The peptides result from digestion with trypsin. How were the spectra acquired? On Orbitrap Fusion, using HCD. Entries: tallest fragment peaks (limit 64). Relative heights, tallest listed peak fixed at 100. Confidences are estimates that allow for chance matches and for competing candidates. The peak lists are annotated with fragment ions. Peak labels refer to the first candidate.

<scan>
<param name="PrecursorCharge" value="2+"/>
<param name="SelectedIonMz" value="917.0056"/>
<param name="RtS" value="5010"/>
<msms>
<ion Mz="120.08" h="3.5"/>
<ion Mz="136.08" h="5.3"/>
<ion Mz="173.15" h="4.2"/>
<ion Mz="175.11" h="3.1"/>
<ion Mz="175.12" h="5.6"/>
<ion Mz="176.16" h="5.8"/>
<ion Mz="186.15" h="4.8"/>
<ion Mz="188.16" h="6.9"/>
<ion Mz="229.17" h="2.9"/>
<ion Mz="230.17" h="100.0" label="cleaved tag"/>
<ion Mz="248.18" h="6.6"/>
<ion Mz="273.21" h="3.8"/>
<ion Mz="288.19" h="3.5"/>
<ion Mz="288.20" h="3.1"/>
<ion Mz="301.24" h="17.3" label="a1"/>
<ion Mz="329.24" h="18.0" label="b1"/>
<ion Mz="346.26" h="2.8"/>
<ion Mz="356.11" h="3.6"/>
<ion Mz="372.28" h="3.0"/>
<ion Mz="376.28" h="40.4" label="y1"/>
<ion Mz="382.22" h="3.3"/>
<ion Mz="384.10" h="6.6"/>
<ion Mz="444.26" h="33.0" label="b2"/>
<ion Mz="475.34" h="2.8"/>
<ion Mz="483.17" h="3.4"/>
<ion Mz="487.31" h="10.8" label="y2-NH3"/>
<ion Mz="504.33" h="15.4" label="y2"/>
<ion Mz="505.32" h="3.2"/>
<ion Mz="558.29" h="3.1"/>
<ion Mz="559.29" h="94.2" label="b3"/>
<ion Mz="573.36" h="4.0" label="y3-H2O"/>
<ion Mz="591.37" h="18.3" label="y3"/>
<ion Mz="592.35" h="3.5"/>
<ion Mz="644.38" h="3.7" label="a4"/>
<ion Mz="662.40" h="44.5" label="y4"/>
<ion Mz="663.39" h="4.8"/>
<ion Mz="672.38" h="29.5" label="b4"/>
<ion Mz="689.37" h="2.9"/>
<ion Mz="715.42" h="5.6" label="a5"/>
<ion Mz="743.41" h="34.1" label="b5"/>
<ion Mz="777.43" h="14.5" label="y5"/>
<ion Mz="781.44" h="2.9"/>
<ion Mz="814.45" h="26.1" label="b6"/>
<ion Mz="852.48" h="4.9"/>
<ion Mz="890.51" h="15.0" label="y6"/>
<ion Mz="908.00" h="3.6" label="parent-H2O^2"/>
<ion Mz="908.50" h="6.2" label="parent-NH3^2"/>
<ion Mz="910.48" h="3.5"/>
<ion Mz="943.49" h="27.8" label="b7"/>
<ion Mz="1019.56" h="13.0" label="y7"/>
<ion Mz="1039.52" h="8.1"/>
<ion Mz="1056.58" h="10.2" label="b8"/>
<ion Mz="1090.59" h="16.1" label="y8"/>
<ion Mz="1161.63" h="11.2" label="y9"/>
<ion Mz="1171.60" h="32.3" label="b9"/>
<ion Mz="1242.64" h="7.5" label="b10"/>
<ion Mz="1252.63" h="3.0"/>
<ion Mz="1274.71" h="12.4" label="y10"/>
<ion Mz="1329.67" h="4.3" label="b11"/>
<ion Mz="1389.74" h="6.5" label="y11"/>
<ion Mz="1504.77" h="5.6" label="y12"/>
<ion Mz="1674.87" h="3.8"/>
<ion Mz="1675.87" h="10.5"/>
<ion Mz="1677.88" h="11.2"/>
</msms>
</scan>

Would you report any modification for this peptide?
Yes, modified as follows: a TMT 6/10/11-plex tag on the N-terminus and a TMT 6/10/11-plex tag on K13.

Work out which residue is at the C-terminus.
Lysine [K].

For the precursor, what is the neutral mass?
A neutral mass of 1831.997 Da follows from (m/z − 1.00728) × 2.

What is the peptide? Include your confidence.
1. (tmt)-VDDLAAELDASQK(tmt) (prob. 99%)

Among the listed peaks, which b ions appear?
b1, b2, b3, b4, b5, b6, b7, b8, b9, b10 and b11.

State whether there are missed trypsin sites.
No missed cleavages.

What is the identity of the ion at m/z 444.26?
m/z 444.26 represents b2, namely the first 2 residues (VD), charge 1+.